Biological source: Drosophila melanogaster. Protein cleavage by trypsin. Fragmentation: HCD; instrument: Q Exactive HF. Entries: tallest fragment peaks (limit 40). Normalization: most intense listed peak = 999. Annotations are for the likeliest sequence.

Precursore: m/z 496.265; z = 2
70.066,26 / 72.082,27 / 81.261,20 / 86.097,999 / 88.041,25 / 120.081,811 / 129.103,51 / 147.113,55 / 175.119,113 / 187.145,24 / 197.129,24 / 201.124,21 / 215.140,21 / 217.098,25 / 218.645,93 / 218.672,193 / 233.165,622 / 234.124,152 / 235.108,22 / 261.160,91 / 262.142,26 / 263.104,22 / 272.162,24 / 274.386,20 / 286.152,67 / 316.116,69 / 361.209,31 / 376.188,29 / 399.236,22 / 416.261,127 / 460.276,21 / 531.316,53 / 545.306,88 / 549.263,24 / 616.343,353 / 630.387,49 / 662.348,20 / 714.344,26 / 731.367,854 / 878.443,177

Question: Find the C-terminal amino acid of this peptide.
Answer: Residue: arginine (R).

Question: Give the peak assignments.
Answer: y1 +R 175.119, y3 +IQ 416.261, y4 +E 545.306, y5 +A 616.343, y6 +D 731.367, y7 +F 878.443, b2 +LF 261.160, b3 +D 376.188, y2-NH3 286.152, y3-NH3 399.236, y6-NH3 714.344, a2 233.165, FD-CO internal 235.108, FD internal 263.104, DAE internal 316.116, imm. L/I 86.097, imm. D 88.041, imm. F 120.081

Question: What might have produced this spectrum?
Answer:
- LFDAEIQR [0.99]